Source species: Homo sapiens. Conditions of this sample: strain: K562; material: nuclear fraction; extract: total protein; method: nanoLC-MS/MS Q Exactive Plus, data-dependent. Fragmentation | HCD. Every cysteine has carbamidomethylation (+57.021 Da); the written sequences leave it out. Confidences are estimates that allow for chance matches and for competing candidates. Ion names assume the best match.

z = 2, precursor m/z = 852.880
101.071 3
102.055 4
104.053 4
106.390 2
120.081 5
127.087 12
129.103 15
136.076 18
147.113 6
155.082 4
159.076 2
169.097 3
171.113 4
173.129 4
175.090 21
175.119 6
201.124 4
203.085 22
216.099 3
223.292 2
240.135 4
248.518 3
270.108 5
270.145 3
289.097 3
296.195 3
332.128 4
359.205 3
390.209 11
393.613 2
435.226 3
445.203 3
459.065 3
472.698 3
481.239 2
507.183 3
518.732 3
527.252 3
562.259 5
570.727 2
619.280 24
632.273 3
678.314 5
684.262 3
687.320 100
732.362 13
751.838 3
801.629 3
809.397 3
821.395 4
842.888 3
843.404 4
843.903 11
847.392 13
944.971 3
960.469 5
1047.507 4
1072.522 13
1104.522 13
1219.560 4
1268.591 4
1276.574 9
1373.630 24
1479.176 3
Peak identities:
175.119: y1 +R
390.209: y4 +SAG
562.259: y6 +GD
619.280: y7 +G
732.362: y8 +L
847.392: y9 +D
960.469: y10 +L
1047.507: y11 +S
1104.522: y12 +G
1219.560: y13 +N(deam)
1276.574: y14 +G
1373.630: y15 +P
687.320: y15++
751.838: y16++ +E
203.085: b2 +AM
332.128: b3 +E
678.314: y15-H2O++
175.090: a2
127.087: PG-CO internal
155.082: PG internal
159.076: SA internal
171.113: LG internal
173.129: SL-CO internal
201.124: SL internal
216.099: SAG internal
270.108: PGN(deam) internal
102.055: Imm-E
104.053: Imm-M
Match: AMEPGN(deam)GSLDLGGDSAGR
Certainty: 0.99
Formula: C67H109N21O29S; Theoretical neutral mass: 1703.7421 Da; Matched intensity: 68%; Cleavages seen: 13 of 17; Protein: Heterogeneous nuclear ribonucleoprotein U (HNRNPU, Q00839); Protein's organism: Homo sapiens